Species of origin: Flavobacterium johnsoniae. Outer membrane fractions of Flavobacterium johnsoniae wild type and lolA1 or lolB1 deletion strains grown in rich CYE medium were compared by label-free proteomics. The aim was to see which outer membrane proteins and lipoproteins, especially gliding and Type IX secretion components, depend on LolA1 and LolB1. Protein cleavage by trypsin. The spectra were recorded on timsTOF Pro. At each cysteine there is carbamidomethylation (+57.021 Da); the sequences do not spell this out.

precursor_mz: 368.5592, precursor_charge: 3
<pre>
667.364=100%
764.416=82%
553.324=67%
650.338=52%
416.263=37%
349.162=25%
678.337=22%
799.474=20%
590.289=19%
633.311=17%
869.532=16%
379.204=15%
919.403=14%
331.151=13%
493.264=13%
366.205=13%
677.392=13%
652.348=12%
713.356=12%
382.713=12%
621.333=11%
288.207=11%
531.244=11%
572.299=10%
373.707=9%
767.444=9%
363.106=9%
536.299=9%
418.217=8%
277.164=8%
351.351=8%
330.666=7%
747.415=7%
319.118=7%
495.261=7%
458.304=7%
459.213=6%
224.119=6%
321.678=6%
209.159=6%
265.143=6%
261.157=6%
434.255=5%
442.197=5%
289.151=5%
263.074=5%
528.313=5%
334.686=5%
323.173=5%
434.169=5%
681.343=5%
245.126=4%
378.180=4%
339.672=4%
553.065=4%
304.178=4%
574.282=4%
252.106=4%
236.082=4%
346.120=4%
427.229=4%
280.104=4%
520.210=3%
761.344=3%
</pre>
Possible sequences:
* ILLPNHQIR, probability 0.99
Modified residues: none; Elemental formula: C50H86N16O12; Precursor mass error: -4.8 ppm; Explained intensity: 48%; Bonds covered: 5 of 8; Species: Flavobacterium johnsoniae; Neutral mass: 1102.656 Da; Order taken from the database: I8-R9
Matched peaks:
667.364	y5+
764.416	y6+
553.324	y4+
650.338	y5-NH3+
416.263	y3+
349.162	internal PNH
382.713	y6++
288.207	y2+
536.299	y4-NH3+
277.164	y4++